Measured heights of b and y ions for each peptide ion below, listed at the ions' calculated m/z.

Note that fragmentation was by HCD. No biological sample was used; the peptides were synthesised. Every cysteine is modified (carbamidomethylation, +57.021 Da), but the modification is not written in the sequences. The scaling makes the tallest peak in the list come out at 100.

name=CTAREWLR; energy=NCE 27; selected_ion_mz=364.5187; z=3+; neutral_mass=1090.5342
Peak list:
175.119 / 28 y1, 245.116 / 1 b4²⁺, 262.086 / 2 b2,
288.203 / 41 y2, 380.217 / 19 y5²⁺, 415.735 / 97 y6²⁺,
466.259 / 100 y7²⁺, 474.282 / 13 y3, 603.325 / 12 y4

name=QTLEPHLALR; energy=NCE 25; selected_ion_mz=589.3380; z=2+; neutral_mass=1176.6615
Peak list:
175.119 / 9 y1, 230.114 / 17 b2, 288.203 / 5 y2,
305.195 / 2 y5²⁺, 343.198 / 6 b3, 353.722 / 41 y6²⁺,
359.240 / 12 y3, 418.243 / 2 y7²⁺, 472.240 / 18 b4,
472.324 / 8 y4, 474.785 / 9 y8²⁺, 525.309 / 9 y9²⁺,
609.383 / 5 y5, 706.436 / 100 y6, 819.436 / 4 b7,
835.478 / 22 y7, 890.473 / 2 b8, 948.562 / 25 y8,
1003.557 / 2 b9, 1049.610 / 3 y9

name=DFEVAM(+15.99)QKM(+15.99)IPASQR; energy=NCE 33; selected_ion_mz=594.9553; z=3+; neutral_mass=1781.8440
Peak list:
175.119 / 9 y1, 263.103 / 29 b2, 279.653 / 10 y5²⁺,
303.178 / 1 y2, 390.210 / 7 y3, 392.145 / 21 b3,
461.247 / 9 y4, 473.761 / 1 y8²⁺, 483.223 / 1 b8²⁺,
491.214 / 3 b4, 537.790 / 1 y9²⁺, 558.299 / 100 y5,
611.308 / 7 y10²⁺, 646.826 / 14 y11²⁺, 671.383 / 14 y6,
696.360 / 10 y12²⁺, 709.286 / 1 b6, 760.882 / 12 y13²⁺,
818.419 / 11 y7, 834.416 / 3 y14²⁺, 837.345 / 3 b7,
946.514 / 6 y8, 965.440 / 3 b8, 1074.572 / 3 y9,
1112.475 / 3 b9

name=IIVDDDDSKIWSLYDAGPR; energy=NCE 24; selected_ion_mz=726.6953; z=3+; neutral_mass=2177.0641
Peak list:
175.119 / 1 y1, 227.175 / 36 b2, 272.172 / 1 y2,
326.244 / 4 b3, 329.193 / 2 y3, 339.664 / 1 y6²⁺,
396.206 / 1 y7²⁺, 400.230 / 9 y4, 441.271 / 1 b4,
515.257 / 5 y5, 532.762 / 1 y9²⁺, 556.298 / 1 b5,
557.785 / 1 b10²⁺, 650.825 / 1 b11²⁺, 653.351 / 1 y11²⁺,
678.321 / 9 y6, 694.341 / 1 b12²⁺, 696.867 / 3 y12²⁺,
754.381 / 2 y13²⁺, 786.352 / 1 b7, 791.405 / 4 y7,
811.894 / 3 y14²⁺, 869.408 / 10 y15²⁺, 873.384 / 1 b8,
878.437 / 9 y8, 889.928 / 1 b15²⁺, 926.921 / 29 y16²⁺,
976.455 / 100 y17²⁺, 1001.479 / 2 b9, 1002.483 / 1 b18²⁺,
1032.997 / 8 y18²⁺, 1064.516 / 8 y9, 1114.563 / 3 b10,
1177.600 / 3 y10, 1300.642 / 1 b11, 1305.695 / 1 y11,
1387.674 / 1 b12, 1392.727 / 1 y12

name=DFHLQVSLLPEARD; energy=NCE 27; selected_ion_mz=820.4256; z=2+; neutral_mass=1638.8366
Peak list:
290.146 / 5 y2, 361.183 / 21 y3, 400.162 / 100 b3,
513.246 / 47 b4, 587.278 / 80 y5, 641.304 / 42 b5,
689.378 / 73 y12²⁺, 700.362 / 31 y6, 740.373 / 45 b6,
753.907 / 19 b13²⁺, 762.912 / 33 y13²⁺, 813.446 / 18 y7,
827.405 / 11 b7, 900.479 / 79 y8, 940.489 / 14 b8,
999.547 / 53 y9, 1053.573 / 34 b9, 1127.605 / 77 y10,
1240.690 / 48 y11

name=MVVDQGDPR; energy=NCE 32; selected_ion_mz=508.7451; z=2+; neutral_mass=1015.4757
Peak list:
175.119 / 4 y1, 231.116 / 32 b2, 272.172 / 100 y2,
286.643 / 1 y5²⁺, 330.185 / 3 b3, 344.156 / 1 y6²⁺,
387.199 / 1 y3, 393.691 / 1 y7²⁺, 443.225 / 1 y8²⁺,
444.220 / 4 y4, 445.212 / 2 b4, 572.279 / 11 y5,
573.270 / 3 b5, 630.292 / 1 b6, 687.306 / 17 y6,
745.319 / 1 b7, 786.374 / 29 y7, 885.442 / 3 y8

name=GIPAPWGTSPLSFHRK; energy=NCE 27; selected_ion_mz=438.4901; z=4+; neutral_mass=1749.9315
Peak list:
147.113 / 6 y1, 171.113 / 23 b2, 294.174 / 2 y4²⁺,
295.508 / 2 y7³⁺, 303.214 / 3 y2, 337.690 / 5 y5²⁺,
339.203 / 3 b4, 394.232 / 4 y6²⁺, 439.235 / 5 y11³⁺,
440.273 / 5 y3, 442.759 / 29 y7²⁺, 471.586 / 100 y12³⁺,
486.275 / 17 y8²⁺, 495.265 / 5 y13³⁺, 527.616 / 8 y14³⁺,
536.799 / 7 y9²⁺, 565.309 / 39 y10²⁺, 565.311 / 39 y15³⁺,
587.341 / 5 y4, 658.349 / 27 y11²⁺, 674.373 / 17 y5,
706.875 / 55 y12²⁺, 742.394 / 8 y13²⁺, 787.457 / 4 y6,
884.510 / 9 y7, 971.542 / 2 y8, 1129.611 / 3 y10,
1315.691 / 1 y11

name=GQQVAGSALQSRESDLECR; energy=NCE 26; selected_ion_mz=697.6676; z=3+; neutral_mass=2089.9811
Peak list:
186.087 / 16 b2, 314.146 / 21 b3, 335.150 / 2 y2,
413.214 / 11 b4, 484.251 / 6 b5, 541.273 / 1 b6,
576.259 / 2 y9²⁺, 577.276 / 4 y4, 640.288 / 3 y10²⁺,
696.830 / 5 y11²⁺, 732.349 / 7 y12²⁺, 775.865 / 9 y13²⁺,
779.335 / 1 y6, 804.376 / 54 y14²⁺, 839.894 / 100 y15²⁺,
889.429 / 53 y16²⁺, 953.458 / 44 y17²⁺

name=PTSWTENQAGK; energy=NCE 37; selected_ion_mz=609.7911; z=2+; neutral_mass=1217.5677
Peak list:
147.113 / 18 y1, 199.108 / 70 b2, 204.134 / 50 y2,
275.171 / 56 y3, 286.140 / 27 b3, 403.230 / 29 y4,
472.219 / 6 b4, 517.273 / 65 y5, 573.267 / 5 b5,
646.315 / 50 y6, 702.309 / 7 b6, 747.363 / 100 y7,
816.352 / 2 b7, 933.442 / 40 y8, 944.411 / 2 b8,
1020.474 / 68 y9, 1121.522 / 38 y10

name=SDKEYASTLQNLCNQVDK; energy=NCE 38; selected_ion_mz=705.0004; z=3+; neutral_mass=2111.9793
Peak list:
147.113 / 25 y1, 203.066 / 8 b2, 262.140 / 53 y2,
331.161 / 11 b3, 347.656 / 4 b6²⁺, 361.208 / 30 y3,
460.204 / 29 b4, 489.267 / 15 y4, 603.310 / 45 y5,
623.267 / 30 b5, 694.304 / 35 b6, 763.340 / 100 y6,
781.336 / 13 b7, 876.424 / 35 y7, 882.384 / 22 b8,
990.467 / 44 y8, 1118.526 / 12 y9, 1123.527 / 4 b10

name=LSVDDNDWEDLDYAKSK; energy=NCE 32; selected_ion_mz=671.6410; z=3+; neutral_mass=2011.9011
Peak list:
147.113 / 31 y1, 201.123 / 75 b2, 234.145 / 70 y2,
362.240 / 18 y3, 415.219 / 8 b4, 433.277 / 35 y4,
596.340 / 66 y5, 711.367 / 53 y6, 742.339 / 10 y12²⁺,
799.852 / 28 y13²⁺, 824.451 / 44 y7, 857.366 / 81 y14²⁺,
906.900 / 49 y15²⁺, 939.478 / 100 y8, 950.416 / 68 y16²⁺,
1068.521 / 70 y9, 1254.600 / 40 y10

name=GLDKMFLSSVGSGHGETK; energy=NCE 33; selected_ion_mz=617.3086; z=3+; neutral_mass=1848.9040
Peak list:
147.113 / 15 y1, 171.113 / 11 b2, 248.160 / 21 y2,
286.140 / 8 b3, 286.145 / 8 y5²⁺, 314.656 / 4 y6²⁺,
358.172 / 5 y7²⁺, 377.203 / 1 y3, 386.683 / 19 y8²⁺,
403.217 / 2 b7²⁺, 414.235 / 5 b4, 434.225 / 19 y4,
436.217 / 10 y9²⁺, 479.733 / 4 y10²⁺, 490.250 / 1 b9²⁺,
523.249 / 8 y11²⁺, 539.784 / 2 b10²⁺, 545.275 / 12 b5,
568.294 / 2 b11²⁺, 571.283 / 13 y5, 579.791 / 3 y12²⁺,
628.305 / 16 y6, 653.325 / 3 y13²⁺, 692.344 / 34 b6,
708.851 / 1 b14²⁺, 715.337 / 19 y7, 718.846 / 3 y14²⁺,
737.361 / 2 b15²⁺, 772.358 / 100 y8, 782.893 / 5 y15²⁺,
805.428 / 15 b7, 840.406 / 4 y16²⁺, 852.406 / 3 b17²⁺,
871.427 / 16 y9, 892.460 / 7 b8, 958.459 / 12 y10,
979.492 / 11 b9, 1045.491 / 18 y11, 1078.560 / 2 b10,
1158.575 / 4 y12, 1305.643 / 2 y13

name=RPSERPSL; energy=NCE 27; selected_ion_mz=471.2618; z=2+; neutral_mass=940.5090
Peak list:
132.102 / 5 y1, 254.161 / 7 b2, 313.672 / 49 b5²⁺,
316.187 / 27 y3, 362.198 / 2 b6²⁺, 393.211 / 20 y7²⁺,
405.714 / 27 b7²⁺, 470.236 / 23 b4, 472.288 / 17 y4,
626.337 / 11 b5, 688.362 / 14 y6, 785.415 / 100 y7

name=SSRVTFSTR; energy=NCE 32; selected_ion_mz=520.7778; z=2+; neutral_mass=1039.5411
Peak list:
175.071 / 27 b2, 175.119 / 100 y1, 276.167 / 10 y2,
331.172 / 38 b3, 363.199 / 20 y3, 383.198 / 3 b7²⁺,
430.241 / 8 b4, 433.746 / 13 y7²⁺, 477.262 / 8 y8²⁺,
510.267 / 34 y4, 531.289 / 17 b5, 611.315 / 85 y5,
678.357 / 30 b6, 710.383 / 78 y6, 765.389 / 35 b7,
866.437 / 32 b8